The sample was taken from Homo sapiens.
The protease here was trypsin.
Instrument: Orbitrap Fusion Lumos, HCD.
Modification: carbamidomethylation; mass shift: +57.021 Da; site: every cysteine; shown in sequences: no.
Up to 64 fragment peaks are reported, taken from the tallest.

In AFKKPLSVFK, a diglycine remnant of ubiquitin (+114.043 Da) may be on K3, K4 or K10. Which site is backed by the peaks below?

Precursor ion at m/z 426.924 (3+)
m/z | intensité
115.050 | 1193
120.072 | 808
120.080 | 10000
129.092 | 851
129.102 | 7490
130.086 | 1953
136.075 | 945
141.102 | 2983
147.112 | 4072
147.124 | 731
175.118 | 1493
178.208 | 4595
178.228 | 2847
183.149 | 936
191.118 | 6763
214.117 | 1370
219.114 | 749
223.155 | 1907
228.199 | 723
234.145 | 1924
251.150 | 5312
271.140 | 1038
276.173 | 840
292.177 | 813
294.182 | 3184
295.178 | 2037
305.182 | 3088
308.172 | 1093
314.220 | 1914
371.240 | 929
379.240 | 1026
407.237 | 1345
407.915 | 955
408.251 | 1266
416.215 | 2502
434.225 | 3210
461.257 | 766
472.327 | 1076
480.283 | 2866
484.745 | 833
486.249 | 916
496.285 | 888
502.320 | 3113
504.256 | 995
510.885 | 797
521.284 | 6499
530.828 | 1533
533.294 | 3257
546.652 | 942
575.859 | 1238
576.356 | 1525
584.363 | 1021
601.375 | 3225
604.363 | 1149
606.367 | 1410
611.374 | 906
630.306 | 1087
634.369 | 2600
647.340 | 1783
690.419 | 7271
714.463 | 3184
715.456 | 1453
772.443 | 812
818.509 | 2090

The answer is K3, corresponding to AFK[GG]KPLSVFK. b3+ at 461.257 and y7+ at 818.509: consistent with K3, not with K4. Evidence: y1+ at 147.112, y2+ at 294.182 and y6+ at 690.419. Fits K3. Does not fit K10.

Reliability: 0.90
Competing matches: AFKK[GG]PLSVFK | 0.05
Annotated peaks (first sequence): imm F = 120.080 | y1-H2O+ = 129.102 | y1-NH3+ = 130.086 | y1+ = 147.112 | a2+ = 191.118 | b2+ = 219.114 | y2-H2O+ = 276.173 | y2+ = 294.182 | b4++ = 295.178 | b3+ = 461.257 | y4+ = 480.283 | y8++ = 530.828 | y9++ = 604.363 | y6+ = 690.419 | y7+ = 818.509